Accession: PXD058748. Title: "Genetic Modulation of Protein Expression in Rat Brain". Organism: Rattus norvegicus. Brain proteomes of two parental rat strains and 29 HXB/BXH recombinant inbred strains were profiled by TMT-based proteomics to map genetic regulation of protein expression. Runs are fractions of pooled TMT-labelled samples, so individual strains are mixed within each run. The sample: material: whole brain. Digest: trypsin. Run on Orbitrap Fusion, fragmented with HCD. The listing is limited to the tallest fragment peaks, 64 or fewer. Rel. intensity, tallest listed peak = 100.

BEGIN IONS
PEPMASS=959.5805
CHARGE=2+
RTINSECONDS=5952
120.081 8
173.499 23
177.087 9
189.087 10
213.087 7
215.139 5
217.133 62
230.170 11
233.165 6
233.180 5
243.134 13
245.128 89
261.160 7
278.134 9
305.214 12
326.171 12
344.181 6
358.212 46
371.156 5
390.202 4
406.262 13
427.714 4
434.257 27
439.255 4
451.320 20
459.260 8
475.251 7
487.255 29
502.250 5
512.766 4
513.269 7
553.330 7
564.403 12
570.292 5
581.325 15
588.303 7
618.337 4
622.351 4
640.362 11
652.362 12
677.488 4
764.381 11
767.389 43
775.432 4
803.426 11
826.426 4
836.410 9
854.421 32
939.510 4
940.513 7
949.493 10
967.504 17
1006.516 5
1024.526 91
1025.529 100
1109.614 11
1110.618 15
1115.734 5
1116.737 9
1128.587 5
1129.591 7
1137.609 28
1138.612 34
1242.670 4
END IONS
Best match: [TMTpro]-TFSYPLDLLLK[TMTpro] (confidence 90%)
Formula: C80[13C]14H150N14[15N]4O23
Precursor error: -0.4 ppm
Matched intensity: 11%
Cleavages seen: 8 of 10
Precursor neutral mass: 1917.146 Da
Assigned peaks: 120.081 is imm(F), 305.214 is tag ion, 406.262 is b1, 451.320 is y1, 553.330 is b2, 564.403 is y2, 622.351 is b3-H2O, 640.362 is b3, 677.488 is y3, 775.432 is a4, 803.426 is b4, 1115.734 is y7, 1128.587 is b7